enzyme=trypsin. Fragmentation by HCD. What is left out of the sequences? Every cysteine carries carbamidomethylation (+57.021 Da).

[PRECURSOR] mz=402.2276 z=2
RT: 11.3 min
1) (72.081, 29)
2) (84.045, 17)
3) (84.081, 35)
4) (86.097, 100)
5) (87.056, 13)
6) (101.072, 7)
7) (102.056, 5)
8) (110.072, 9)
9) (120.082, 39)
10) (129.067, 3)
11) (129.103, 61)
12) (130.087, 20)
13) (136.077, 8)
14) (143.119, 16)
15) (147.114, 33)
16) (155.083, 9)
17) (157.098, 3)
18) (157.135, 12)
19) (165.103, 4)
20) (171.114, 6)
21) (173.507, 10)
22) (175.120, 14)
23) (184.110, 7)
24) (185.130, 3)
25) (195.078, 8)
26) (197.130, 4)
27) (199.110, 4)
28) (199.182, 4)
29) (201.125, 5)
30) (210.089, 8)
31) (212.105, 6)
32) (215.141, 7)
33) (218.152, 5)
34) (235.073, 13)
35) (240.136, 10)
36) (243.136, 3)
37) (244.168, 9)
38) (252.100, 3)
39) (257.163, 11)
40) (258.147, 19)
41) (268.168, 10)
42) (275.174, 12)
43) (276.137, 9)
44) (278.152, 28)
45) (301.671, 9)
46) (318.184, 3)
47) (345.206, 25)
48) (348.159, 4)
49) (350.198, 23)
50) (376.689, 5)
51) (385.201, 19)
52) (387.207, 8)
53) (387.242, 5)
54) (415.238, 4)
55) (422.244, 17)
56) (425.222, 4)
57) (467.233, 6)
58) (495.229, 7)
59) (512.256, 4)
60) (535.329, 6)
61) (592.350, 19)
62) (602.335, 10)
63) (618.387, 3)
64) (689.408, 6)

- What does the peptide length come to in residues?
  7 amino acid residues.

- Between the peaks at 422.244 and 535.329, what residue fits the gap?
  Gap: 113.085 | Match: leucine or isoleucine (L/I) | Residue mass: 113.084

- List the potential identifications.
  NPGLFQK 0.99

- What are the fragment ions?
  86.097 -> immonium L/I | 129.103 -> y1-H2O | 120.082 -> immonium F | 84.081 -> immonium K-NH3 | 147.114 -> y1 | 345.206 -> y6 2+ | 130.087 -> y1-NH3 | 592.350 -> y5 | 258.147 -> y2-NH3 | 422.244 -> y3 | 84.045 -> immonium Q-NH3 | 143.119 -> internal-GL-CO | 87.056 -> a1 | 275.174 -> y2 | 257.163 -> y2-H2O | 268.168 -> y4 2+ | 276.137 -> internal-FQ | 155.083 -> internal-PG | 195.078 -> b2-NH3 | 184.110 -> a2 | 101.072 -> immonium Q | 171.114 -> internal-GL | 535.329 -> y4 | 212.105 -> b2 | 689.408 -> y6 | 512.256 -> b5-NH3 | 415.238 -> internal-PGLF | 318.184 -> internal-GLF | 252.100 -> b3-NH3

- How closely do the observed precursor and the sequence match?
  The theoretical m/z is 402.2241, which gives an error of +8.6 ppm.

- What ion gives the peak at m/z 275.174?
  At m/z 275.174 the ion is y2, which denotes the last 2 residues (QK), charge 1+.